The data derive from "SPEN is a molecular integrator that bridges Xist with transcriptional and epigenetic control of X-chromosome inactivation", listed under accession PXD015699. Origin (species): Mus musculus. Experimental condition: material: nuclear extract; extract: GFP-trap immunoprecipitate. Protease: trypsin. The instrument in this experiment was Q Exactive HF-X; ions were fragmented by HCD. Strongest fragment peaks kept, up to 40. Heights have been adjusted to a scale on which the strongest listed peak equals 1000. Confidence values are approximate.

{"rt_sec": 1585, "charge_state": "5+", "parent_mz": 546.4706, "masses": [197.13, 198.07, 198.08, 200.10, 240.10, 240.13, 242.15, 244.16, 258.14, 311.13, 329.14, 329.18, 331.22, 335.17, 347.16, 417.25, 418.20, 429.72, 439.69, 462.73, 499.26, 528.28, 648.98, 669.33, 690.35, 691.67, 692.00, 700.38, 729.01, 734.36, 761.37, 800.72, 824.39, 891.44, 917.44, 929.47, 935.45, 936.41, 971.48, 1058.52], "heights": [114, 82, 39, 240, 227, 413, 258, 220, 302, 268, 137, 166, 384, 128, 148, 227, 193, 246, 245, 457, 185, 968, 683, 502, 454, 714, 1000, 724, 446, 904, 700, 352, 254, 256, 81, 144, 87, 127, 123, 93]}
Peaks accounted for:
ion	m/z
y2	244.16
y16+++	648.98
y17+++	691.67
y18+++	734.36
y20+++	800.72
y21+++	824.39
b3	258.14
b4	329.18
b6	528.28
b19+++	729.01
b3-H2O	240.13
internal AQ	200.10
internal VAA	242.15
y17+++ isotope	692.00
Peptide call: ASVAAQQQEETQRVEDREEGSRPK
Posterior probability: 90%
Mods: none | Chemical formula: C109H182N38O44 | Calculated monoisotopic mass: 2727.3172 Da | Share of listed intensity explained: 52% | Cleavages seen: 7 of 23 | Protein: E3 ubiquitin-protein ligase ZNF598 (Znf598, Q80YR4) | Protein positions: 349-372 | Taxon: Mus musculus | Precursor neutral mass: 2727.317 Da